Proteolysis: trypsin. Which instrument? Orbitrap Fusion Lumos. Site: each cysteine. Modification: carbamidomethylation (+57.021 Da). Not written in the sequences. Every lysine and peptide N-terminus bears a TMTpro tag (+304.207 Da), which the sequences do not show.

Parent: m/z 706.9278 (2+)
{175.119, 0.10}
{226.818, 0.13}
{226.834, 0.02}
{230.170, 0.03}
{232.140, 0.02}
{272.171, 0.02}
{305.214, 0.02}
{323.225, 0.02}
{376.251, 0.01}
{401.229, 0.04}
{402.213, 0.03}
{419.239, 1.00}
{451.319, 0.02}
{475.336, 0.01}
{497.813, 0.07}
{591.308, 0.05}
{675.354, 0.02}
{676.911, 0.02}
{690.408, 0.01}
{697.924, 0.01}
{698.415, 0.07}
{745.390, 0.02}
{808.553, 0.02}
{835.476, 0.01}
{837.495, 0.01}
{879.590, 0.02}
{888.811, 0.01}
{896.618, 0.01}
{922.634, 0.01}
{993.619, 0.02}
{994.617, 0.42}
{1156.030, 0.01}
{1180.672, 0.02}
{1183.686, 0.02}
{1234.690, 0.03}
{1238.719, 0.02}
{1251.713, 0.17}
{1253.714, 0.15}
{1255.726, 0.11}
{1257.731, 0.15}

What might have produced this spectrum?
AKADPFR
Certainty: strong

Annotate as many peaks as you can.
175.119 → y(1) +R
419.239 → y(3) +PF
376.251 → b(1) +A
808.553 → b(2) +K
879.590 → b(3) +A
994.617 → b(4) +D
497.813 → b(4)++
401.229 → y(3)-H2O
402.213 → y(3)-NH3
697.924 → precursor-H2O++
698.415 → precursor-NH3++
305.214 → cleaved tag

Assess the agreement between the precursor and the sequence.
The theoretical m/z is 706.9289, which gives an error of -1.6 ppm.